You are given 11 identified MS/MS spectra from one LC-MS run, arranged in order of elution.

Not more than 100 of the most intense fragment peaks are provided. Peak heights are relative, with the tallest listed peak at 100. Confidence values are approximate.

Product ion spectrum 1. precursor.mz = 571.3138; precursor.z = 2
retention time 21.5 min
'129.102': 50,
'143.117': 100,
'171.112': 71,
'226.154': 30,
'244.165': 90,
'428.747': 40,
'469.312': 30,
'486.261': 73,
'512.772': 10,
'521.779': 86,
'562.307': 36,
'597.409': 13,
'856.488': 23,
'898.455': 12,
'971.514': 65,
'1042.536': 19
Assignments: 244.165 y2 +PK; 469.312 y4 +PK; 597.409 y5 +K; 856.488 y8 +GSD; 428.747 y8++; 971.514 y9 +D; 486.261 y9++; 521.779 y10++ +A; 171.112 b2 +VA; 898.455 b9; 129.102 y1-H2O; 226.154 y2-H2O; 512.772 y10-H2O++; 143.117 a2; 562.307 precursor-H2O++
ID: VADGSDKPKPK
Certainty: near certain
Observed mass: 1140.613 Da

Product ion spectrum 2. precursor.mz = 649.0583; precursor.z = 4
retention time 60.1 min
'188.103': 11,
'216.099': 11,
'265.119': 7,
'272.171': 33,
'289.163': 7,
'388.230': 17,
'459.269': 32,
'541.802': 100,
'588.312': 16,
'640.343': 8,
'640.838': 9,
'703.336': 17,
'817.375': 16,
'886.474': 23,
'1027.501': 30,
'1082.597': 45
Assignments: 289.163 y2 +NR; 388.230 y3 +V; 459.269 y4 +A; 588.312 y5 +E; 703.336 y6 +D; 817.375 y7 +N; 265.119 a2
ID: EYNAKDKEVVAAEGNGTNDEAVNR
Certainty: very likely
Observed mass: 2592.204 Da

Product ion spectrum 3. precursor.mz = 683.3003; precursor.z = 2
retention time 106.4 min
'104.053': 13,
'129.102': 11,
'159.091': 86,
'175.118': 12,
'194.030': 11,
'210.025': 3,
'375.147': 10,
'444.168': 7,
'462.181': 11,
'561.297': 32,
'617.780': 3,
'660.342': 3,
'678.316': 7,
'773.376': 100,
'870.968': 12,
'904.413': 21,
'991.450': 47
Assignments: 561.297 y4; 773.376 y6 +PD; 904.413 y7 +M; 991.450 y8 +S; 617.780 y10++ +GW; 375.147 b3 +MGW; 462.181 b4 +S; 129.102 y1-H2O; 444.168 b4-H2O; 104.053 immonium M; 159.091 immonium W
ID: MGWSMPDEREK
Certainty: near certain
Observed mass: 1364.586 Da

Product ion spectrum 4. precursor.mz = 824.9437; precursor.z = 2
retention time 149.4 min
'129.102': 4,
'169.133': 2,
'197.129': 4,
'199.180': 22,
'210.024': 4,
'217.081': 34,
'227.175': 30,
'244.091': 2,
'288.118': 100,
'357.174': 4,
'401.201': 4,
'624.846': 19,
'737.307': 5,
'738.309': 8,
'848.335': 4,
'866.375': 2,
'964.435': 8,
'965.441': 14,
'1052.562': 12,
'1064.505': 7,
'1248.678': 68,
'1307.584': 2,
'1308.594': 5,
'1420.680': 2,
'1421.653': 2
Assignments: 1052.562 y9; 1248.678 y11 +PV; 624.846 y11++; 217.081 b2 +SE; 288.118 b3 +A; 401.201 b4 +L; 129.102 y1-H2O; 169.133 int(PV-CO); 197.129 int(PV); 199.180 int(II-CO); 227.175 int(II)
ID: SEALPVTYIIDDKGK
Certainty: very likely
Observed mass: 1647.873 Da

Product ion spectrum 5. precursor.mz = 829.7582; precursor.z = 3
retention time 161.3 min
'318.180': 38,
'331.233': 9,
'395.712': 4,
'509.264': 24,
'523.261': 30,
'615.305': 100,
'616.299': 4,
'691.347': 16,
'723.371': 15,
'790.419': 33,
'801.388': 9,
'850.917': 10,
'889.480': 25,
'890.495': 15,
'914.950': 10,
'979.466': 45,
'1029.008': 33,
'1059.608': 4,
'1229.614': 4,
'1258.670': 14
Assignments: 509.264 y8++; 1229.614 y10 +PD; 615.305 y10++; 801.388 y13++ +EKD; 850.917 y14++ +V; 914.950 y15++ +Q; 979.466 y16++ +E; 1029.008 y17++ +V; 318.180 b3 +LGF; 1258.670 b11
ID: LGFLVEQVEKDPDNALC[+57.0215]RVER
Certainty: very likely
Observed mass: 2486.253 Da

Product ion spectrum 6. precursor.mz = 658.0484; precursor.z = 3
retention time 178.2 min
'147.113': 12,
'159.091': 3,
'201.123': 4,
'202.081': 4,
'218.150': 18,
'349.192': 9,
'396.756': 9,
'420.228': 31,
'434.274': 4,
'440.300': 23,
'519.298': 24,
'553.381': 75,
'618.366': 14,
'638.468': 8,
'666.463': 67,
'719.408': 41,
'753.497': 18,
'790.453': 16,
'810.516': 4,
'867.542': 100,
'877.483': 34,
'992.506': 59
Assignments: 147.113 y1 +K; 218.150 y2 +A; 349.192 y3 +M; 420.228 y4 +A; 519.298 y5 +V; 618.366 y6 +V; 719.408 y7 +T; 790.453 y8 +A; 877.483 y9 +S; 992.506 y10 +D; 440.300 b4; 553.381 b5 +L; 666.463 b6 +L; 753.497 b7 +S; 810.516 b8 +G; 867.542 b9 +G; 434.274 b9++; 201.123 y2-NH3; 396.756 b8-H2O++; 638.468 a6; 202.081 int(SGG)
ID: RAVILLSGGLDSATVVAMAK
Certainty: near certain
Observed mass: 1971.123 Da

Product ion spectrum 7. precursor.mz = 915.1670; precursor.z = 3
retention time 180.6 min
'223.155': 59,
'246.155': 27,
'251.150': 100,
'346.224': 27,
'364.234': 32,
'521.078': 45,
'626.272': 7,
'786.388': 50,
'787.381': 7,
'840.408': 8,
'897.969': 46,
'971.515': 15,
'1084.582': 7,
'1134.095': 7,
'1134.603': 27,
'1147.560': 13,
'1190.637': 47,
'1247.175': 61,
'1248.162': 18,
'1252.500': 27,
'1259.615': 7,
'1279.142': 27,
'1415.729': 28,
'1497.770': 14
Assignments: 786.388 y6; 971.515 y8 +GK; 1084.582 y9 +L; 1497.770 y13; 1134.095 y21++; 1190.637 y22++ +I; 1247.175 y23++ +I; 251.150 b2 +HL; 364.234 b3 +I; 346.224 b3-H2O; 1415.729 b14-NH3; 223.155 a2
ID: HLIIGSDQVAVLGEQVLGKPHTFER
Certainty: very likely
Observed mass: 2742.479 Da

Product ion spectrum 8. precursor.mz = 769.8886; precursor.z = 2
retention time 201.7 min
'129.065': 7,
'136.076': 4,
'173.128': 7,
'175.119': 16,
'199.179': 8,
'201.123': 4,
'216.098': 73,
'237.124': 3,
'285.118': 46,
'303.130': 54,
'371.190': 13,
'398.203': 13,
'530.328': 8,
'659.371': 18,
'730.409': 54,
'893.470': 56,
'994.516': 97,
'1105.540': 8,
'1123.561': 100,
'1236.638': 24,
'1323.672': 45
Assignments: 175.119 y1 +R; 530.328 y4 +EII; 659.371 y5 +E; 730.409 y6 +A; 893.470 y7 +Y; 994.516 y8 +T; 1123.561 y9 +E; 1236.638 y10 +L; 1323.672 y11 +S; 216.098 b2 +TN; 303.130 b3 +S; 1105.540 y9-H2O; 285.118 b3-H2O; 398.203 b4-H2O; 173.128 int(SL-CO); 201.123 int(SL); 136.076 immonium Y
ID: TNSLETYAEEIIR
Certainty: near certain
Observed mass: 1537.763 Da

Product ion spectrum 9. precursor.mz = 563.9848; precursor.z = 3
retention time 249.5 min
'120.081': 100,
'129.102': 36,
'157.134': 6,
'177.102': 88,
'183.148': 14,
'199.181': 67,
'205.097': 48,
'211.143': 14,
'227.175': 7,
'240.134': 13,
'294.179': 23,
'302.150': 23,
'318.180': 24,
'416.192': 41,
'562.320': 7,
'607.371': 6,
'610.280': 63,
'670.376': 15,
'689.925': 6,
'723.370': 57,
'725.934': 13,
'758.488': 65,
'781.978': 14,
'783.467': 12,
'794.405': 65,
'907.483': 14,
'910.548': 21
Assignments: 294.179 y2 +FK; 610.280 y5 +SND; 723.370 y6 +L; 794.405 y7 +A; 907.483 y8 +L; 227.175 b2 +LL; 670.376 b6; 783.467 b7 +L; 129.102 y1-H2O; 199.181 a2; 120.081 immonium F
ID: LLDQTVLLALSNDFK
Certainty: near certain
Observed mass: 1688.933 Da

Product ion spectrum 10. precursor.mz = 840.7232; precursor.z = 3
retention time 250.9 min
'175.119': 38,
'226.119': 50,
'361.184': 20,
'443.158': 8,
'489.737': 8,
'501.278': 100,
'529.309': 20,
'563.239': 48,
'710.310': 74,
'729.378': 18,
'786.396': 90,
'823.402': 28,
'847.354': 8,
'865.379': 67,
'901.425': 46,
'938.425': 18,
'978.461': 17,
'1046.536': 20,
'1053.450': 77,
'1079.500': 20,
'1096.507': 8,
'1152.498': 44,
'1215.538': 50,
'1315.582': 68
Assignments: 175.119 y1 +R; 361.184 y3 +AD; 563.239 y5 +SD; 710.310 y6 +F; 823.402 y7 +L; 938.425 y8 +D; 1053.450 y9 +D; 1315.582 y11 +YV; 226.119 int(PQ)
ID: EM[+15.9949]ADLKYPQIYVDDLFSDADR
Certainty: very likely
Observed mass: 2519.148 Da
Probably co-isolated: VM[+15.9949]SMVDSVLLLVDAQDGPMPQTR, 3+, precursor 840.08. Ions: 501.278 y4; 786.396 y7; 865.379 b8; 901.425 y8; 978.461 b9; 1215.538 y11

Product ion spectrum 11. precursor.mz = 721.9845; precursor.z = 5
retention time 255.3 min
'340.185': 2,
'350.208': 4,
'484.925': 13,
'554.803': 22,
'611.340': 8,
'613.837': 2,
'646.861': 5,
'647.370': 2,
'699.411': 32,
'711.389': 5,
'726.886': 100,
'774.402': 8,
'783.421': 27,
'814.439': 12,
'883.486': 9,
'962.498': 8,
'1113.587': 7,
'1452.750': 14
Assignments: 699.411 y6; 350.208 y6++; 814.439 y7 +D; 1113.587 y10 +DAI; 613.837 y11++ +I; 1452.750 y13 +PE; 726.886 y13++; 484.925 y13+++; 883.486 y16++ +TVI; 554.803 b10++; 611.340 b11++ +L; 646.861 b12++ +A; 711.389 b13++ +E; 774.402 b15-H2O++; 962.498 b18-H2O++; 340.185 int(IPE)
ID: HKLAISTLEDLAEGSFQTVIPEIDAIDPAKVER
Certainty: very likely
Observed mass: 3604.886 Da

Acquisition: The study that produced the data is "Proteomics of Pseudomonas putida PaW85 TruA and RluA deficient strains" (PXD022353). The material is from Pseudomonas putida KT2440. Recorded for this sample: strain: PaW85 (KT2440 isogenic); material: whole cells; genotype: wild type; medium: M9 glucose + casamino acids; time: mid-log phase. Digestion was done with trypsin. Data acquired on LTQ Orbitrap XL.